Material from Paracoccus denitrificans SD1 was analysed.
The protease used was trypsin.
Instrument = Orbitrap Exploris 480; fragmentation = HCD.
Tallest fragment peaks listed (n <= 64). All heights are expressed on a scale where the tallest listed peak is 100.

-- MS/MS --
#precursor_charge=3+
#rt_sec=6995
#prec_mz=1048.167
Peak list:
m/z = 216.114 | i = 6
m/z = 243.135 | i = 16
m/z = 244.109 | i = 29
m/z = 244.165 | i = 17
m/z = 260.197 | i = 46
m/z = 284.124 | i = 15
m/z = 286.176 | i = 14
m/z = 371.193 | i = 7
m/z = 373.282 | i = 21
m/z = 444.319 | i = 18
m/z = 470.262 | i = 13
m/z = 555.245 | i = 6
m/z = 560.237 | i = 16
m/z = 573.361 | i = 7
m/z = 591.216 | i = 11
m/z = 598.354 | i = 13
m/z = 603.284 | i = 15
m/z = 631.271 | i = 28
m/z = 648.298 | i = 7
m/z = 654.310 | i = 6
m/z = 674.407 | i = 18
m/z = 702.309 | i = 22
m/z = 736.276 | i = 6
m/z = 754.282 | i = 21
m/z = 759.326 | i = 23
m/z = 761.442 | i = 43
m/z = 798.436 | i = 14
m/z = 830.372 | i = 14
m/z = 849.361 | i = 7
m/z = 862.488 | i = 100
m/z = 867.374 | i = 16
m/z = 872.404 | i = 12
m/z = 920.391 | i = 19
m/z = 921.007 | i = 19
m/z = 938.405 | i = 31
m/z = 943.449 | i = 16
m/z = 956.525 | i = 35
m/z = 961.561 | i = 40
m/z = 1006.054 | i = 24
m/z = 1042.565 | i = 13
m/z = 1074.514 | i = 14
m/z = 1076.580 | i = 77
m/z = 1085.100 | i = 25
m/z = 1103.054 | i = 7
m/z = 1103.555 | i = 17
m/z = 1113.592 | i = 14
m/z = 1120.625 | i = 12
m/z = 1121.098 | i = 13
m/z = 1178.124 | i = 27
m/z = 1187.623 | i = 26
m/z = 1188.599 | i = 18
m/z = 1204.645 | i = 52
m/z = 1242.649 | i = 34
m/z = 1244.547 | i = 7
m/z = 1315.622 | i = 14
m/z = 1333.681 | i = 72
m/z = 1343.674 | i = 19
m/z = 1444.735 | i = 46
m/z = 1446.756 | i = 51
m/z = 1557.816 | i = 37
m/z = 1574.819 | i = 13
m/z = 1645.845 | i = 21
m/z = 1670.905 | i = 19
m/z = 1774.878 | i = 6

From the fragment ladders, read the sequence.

Charge 3+ and m/z 1048.167 put the neutral mass of the precursor at 3141.479 Da.

Stepping through the y ions from the C-terminus, beginning from water plus a proton (19.018):
y2 260.197: +241.179 = a gap consistent with K + L/I
y3 373.282: +113.085 = L/I
y4 444.319: +71.037 = A
y5 573.361: +129.042 = E
y6 674.407: +101.046 = T
y7 761.442: +87.035 = S
y8 862.488: +101.046 = T
y9 961.561: +99.073 = V
y10 1076.580: +115.019 = D
y11 1204.645: +128.065 = Q
y12 1333.681: +129.036 = E
y13 1446.756: +113.075 = L/I
y14 1574.819: +128.063 = Q
y15 1645.845: +71.026 = A
y16 1774.878: +129.033 = E
Gap between the last y ion and the whole peptide (MH+): 1367.61 = an unassigned stretch

b ladder (N-terminus first), start = proton (1.007):
b2 244.109: +243.102 = a gap consistent with D + Q, or E + N, or G + W
b ion 591.216: +347.107 = an unassigned stretch
b ion 754.282: +163.066 = Y
b ion 867.374: +113.092 = L/I
b ion 938.405: +71.031 = A

Between the cleavages of b 938.405 and y 1774.878, by the precursor mass: 430.21 = an unassigned stretch

What the steps support is [gap 243.102][gap 347.107]YLA[gap 430.21]EAQLEQDVTSTEAL[gap 241.179]; they leave the rest open. Each L may be isoleucine.

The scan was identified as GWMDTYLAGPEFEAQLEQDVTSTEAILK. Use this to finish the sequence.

- GW: calculated 243.101, observed 243.102
- MDT: calculated 347.115, observed 347.107
- GPEF: calculated 430.185, observed 430.21
- LK: calculated 241.179, observed 241.179
Its calculated mass is 3141.485 Da, and the precursor gives 3141.479.

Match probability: 0.99
Identified fragments:
a2	216.114
internal LE	243.135
b2	244.109
y2	260.197
internal GPE	284.124
internal QLE	371.193
y3	373.282
y4	444.319
y5	573.361
b5	591.216
y6	674.407
internal PEFEAQ	702.309
b6-H2O	736.276
b6	754.282
y7	761.442
b7-H2O	849.361
y8	862.488
b7	867.374
b8-H2O	920.391
b8	938.405
y9	961.561
y10	1076.580
y20^2	1103.054
y20^2 13C	1103.555
y11-NH3	1187.623
y11	1204.645
y12	1333.681
y13	1446.756
y14-NH3	1557.816
y14	1574.819
y15	1645.845
y16	1774.878